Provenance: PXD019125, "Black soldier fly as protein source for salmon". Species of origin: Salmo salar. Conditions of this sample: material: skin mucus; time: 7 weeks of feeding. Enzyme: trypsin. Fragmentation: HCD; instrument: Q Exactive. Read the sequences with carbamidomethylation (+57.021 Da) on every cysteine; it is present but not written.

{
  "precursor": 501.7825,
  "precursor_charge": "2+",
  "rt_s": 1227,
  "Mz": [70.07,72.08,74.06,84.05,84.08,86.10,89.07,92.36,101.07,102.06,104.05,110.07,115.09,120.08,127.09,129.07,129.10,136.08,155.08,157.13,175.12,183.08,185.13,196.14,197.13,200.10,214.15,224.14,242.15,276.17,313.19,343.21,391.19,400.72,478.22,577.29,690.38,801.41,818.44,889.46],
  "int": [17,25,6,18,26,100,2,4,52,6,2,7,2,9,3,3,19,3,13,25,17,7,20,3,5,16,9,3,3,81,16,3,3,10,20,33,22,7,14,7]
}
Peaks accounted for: 175.12 -> y1 +R; 276.17 -> y2 +T; 391.19 -> y3 +D; 478.22 -> y4 +S; 577.29 -> y5 +V; 690.38 -> y6 +I; 818.44 -> y7 +Q; 889.46 -> y8 +A; 185.13 -> b2 +IA; 313.19 -> b3 +Q; 801.41 -> y7-NH3; 400.72 -> y7-H2O++; 157.13 -> a2; 200.10 -> int AQ; 214.15 -> int QI-CO; 242.15 -> int QI; 72.08 -> V immonium; 74.06 -> T immonium; 84.05 -> Q-NH3 immonium; 86.10 -> L/I immonium; 101.07 -> Q immonium
Call: IAQIVSDTR [secure]
Theoretical neutral mass: 1001.5506 Da
Mass error: -0.1 ppm
Intensity explained: 79%
From protein: Elongation factor 2 (EF2, C0HBD9)
Protein positions: 831-839
Residues the ladder does not order: none